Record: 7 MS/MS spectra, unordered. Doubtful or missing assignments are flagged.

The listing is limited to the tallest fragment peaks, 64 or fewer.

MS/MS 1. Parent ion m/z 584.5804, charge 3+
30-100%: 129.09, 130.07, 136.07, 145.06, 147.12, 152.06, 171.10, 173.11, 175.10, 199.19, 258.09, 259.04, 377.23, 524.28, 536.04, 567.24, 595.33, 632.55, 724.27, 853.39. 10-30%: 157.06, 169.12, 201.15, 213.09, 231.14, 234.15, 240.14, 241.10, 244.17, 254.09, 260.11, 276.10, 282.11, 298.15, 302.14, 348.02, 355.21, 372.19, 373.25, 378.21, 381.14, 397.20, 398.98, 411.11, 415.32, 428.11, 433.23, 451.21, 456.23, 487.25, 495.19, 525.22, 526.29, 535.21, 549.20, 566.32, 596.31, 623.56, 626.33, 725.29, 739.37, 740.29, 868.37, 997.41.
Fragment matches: no ion series assigned
Putative peptide: no confident match

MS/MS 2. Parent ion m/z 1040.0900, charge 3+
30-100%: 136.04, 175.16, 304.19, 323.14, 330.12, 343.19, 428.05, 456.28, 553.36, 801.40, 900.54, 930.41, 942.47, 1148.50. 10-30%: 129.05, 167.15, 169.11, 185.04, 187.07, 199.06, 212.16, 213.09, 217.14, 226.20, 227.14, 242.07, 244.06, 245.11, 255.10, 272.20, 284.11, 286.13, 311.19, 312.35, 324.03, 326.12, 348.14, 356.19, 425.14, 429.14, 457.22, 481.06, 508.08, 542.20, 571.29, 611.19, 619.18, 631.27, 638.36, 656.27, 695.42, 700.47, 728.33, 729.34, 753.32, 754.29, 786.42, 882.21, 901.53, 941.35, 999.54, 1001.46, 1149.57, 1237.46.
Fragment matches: no ion series assigned
Putative peptide: unassigned

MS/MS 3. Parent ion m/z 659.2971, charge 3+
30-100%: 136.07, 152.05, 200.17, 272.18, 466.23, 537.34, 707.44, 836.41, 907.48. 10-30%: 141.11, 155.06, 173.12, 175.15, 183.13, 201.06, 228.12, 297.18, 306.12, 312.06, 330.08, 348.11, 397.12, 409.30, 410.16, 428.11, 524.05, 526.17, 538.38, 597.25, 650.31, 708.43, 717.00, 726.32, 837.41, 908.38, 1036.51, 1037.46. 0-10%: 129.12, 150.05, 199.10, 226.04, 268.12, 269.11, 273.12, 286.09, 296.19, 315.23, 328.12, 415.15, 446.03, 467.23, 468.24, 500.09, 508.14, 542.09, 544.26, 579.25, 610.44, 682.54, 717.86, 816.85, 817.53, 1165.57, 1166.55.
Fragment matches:
175.15 y1 +R
272.18 y2 +P
409.30 y3 +H
466.23 y4 +G
537.34 y5 +A
650.31 y6 +L
707.44 y7 +G
836.41 y8 +E
907.48 y9 +A
1036.51 y10 +E
1165.57 y11 +E
228.12 b2 +NI
315.23 b3 +S
428.11 b4 +L
682.54 y13-H2O²⁺
297.18 b3-H2O
526.17 b9-H2O²⁺
200.17 a2
467.23 y4 iso1
538.38 y5 iso1
708.43 y7 iso1
837.41 y8 iso1
908.38 y9 iso1
1037.46 y10 iso1
1166.55 y11 iso1
Putative peptide: NISLS(ph)SEEEAEGLAGHPR [low] / NISLSS(ph)EEEAEGLAGHPR [low] / NIS(ph)LSSEEEAEGLAGHPR [very low]
The site of the modification is ambiguous.
Protein match: Rab-like protein 6 (Rabl6, Q5U3K5) | Residues: 478-495

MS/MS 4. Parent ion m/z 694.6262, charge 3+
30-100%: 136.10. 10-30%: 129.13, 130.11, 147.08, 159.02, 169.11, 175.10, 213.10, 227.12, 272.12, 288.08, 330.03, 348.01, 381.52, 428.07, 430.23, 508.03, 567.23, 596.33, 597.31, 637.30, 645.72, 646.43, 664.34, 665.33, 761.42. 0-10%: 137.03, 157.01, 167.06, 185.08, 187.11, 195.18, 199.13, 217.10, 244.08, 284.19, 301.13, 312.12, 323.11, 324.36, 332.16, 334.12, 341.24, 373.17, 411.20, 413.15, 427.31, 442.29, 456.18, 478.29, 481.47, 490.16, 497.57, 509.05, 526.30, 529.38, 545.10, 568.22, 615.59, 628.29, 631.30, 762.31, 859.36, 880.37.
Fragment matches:
175.10 y1 +R
272.12 y2 +P
859.36 y7
430.23 y7²⁺
545.10 y9²⁺ +ET
508.03 b5
637.30 b6 +E
497.57 b9²⁺ +IGW
157.01 y1-H2O
341.24 y3-H3PO4
567.23 y5-H3PO4
664.34 y6-H3PO4
761.42 y7-H3PO4
323.11 b4-H3PO4
490.16 b5-H2O
159.02 Imm-W
Putative peptide: GS(ph)PVSEIGWETPPPES(ph)PR [moderate] / GSPVSEIGWET(ph)PPPES(ph)PR [very low] / GSPVS(ph)EIGWETPPPES(ph)PR [very low]
The site of the modification is ambiguous.
Protein match: Beta-1-syntrophin (Sntb1, Q99L88) | Residues: 203-220

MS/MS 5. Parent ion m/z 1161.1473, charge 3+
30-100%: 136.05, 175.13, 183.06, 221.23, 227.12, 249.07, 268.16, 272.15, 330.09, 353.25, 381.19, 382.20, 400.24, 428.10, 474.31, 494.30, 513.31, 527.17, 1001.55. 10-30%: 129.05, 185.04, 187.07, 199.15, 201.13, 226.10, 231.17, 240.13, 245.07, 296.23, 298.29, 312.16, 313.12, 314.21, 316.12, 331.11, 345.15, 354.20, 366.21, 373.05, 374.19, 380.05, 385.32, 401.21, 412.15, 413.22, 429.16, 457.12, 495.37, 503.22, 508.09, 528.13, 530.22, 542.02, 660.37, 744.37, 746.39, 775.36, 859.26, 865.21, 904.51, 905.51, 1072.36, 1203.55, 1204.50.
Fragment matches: no ion series assigned
Putative peptide: not identified

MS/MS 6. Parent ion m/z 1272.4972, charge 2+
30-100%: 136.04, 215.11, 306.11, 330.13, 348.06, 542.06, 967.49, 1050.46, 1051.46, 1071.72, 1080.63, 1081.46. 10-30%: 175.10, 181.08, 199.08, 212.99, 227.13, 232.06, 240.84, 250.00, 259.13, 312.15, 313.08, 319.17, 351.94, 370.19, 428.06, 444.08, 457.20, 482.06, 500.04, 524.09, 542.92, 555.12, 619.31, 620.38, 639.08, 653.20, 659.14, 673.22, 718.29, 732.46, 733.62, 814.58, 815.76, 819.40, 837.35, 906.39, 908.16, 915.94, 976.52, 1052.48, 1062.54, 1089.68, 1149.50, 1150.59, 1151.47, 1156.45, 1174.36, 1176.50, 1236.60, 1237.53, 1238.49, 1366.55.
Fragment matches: no ion series assigned
Putative peptide: unidentified

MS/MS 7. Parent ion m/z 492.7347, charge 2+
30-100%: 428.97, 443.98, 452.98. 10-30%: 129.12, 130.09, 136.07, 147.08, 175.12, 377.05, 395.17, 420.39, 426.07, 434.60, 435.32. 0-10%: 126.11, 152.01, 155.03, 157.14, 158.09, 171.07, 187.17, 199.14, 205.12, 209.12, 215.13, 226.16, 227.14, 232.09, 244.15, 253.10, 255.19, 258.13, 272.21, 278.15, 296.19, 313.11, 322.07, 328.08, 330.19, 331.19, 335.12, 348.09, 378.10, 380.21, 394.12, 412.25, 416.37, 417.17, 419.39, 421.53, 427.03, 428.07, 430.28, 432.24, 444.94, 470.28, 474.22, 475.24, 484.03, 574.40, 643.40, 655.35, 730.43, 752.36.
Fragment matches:
175.12 y1 +R
232.09 y2 +G
432.24 y4 +SL
574.40 y6 +AA
244.15 b2 +RS
157.14 y1-H2O
215.13 y2-NH3
643.40 y7-H3PO4
730.43 y8-H3PO4
226.16 b2-H2O
227.14 b2-NH3
313.11 b3-H3PO4
394.12 b3-NH3
655.35 b7-H3PO4
129.12 a1
443.98 p-H3PO4²⁺
Putative peptide: RSS(ph)AASLGR [moderate] / RSSAAS(ph)LGR [very low]
The site of the modification is ambiguous.
Protein match: Arf-GAP with GTPase, ANK repeat and PH domain-containing protein 2 (Agap2, Q3UHD9) | Residues: 1170-1178

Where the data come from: organism=Mus musculus. Instrument used: Orbitrap Fusion Lumos. Fragment m/z values are accurate only to about 0.5.